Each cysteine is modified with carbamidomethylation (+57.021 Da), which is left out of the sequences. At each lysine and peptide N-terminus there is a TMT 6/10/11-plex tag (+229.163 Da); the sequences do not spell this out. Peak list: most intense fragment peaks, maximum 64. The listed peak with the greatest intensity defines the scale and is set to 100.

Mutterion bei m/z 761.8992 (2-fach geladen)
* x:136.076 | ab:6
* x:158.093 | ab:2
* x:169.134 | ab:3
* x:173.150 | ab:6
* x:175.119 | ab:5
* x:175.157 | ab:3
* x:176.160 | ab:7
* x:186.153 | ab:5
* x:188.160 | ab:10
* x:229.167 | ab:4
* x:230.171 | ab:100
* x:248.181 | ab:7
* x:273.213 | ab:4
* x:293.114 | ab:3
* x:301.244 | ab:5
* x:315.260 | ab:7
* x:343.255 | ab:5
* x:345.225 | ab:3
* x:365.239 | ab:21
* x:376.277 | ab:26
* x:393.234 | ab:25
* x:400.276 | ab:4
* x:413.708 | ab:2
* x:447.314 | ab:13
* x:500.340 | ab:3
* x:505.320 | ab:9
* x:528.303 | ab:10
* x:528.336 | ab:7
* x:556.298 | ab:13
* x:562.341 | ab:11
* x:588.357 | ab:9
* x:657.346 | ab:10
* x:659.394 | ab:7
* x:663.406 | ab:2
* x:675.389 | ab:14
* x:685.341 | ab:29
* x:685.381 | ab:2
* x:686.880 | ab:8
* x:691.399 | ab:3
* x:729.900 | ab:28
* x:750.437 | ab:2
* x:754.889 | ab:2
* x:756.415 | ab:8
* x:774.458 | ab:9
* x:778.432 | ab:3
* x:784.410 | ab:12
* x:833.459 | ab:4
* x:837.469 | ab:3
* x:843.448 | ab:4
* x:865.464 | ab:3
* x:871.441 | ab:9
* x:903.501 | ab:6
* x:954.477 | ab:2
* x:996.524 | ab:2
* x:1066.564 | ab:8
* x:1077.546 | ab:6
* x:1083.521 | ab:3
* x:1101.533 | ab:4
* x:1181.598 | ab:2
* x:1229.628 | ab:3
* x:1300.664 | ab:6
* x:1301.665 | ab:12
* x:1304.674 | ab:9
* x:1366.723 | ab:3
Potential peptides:
* YYEVSM[Oxidation]EK: almost certain
Formula: C63[13C]8H109N11[15N]2O21S; Precursor error: +3.1 ppm; Matched intensity: 64%; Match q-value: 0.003; From protein: Coronin-2A (Coro2a, Q8C0P5); Position in protein: 297-304; Observed mass: 1521.784 Da
Fragment assignments:
| m/z | ion |
|---|---|
| 376.277 | y1 +K |
| 505.320 | y2 +E |
| 393.234 | b1 +Y |
| 556.298 | b2 +Y |
| 685.341 | b3 +E |
| 784.410 | b4 +V |
| 871.441 | b5 +S |
| 588.357 | y3-CH4SO |
| 675.389 | y4-CH4SO |
| 774.458 | y5-CH4SO |
| 903.501 | y6-CH4SO |
| 1066.564 | y7-CH4SO |
| 954.477 | b6-CH4SO |
| 1083.521 | b7-CH4SO |
| 365.239 | a1 |
| 528.303 | a2 |
| 657.346 | a3 |
| 756.415 | a4 |
| 843.448 | a5 |
| 729.900 | precursor-CH4SO++ |
| 136.076 | immonium Y |
| 230.171 | tag ion |

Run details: This one is from Mus musculus. Sample details: material: spinal cord, Triton X-100 insoluble fraction; extract: 0.5% Triton X-100 insoluble fraction. Proteolysis was carried out with trypsin. MS instrument: Orbitrap Fusion Lumos.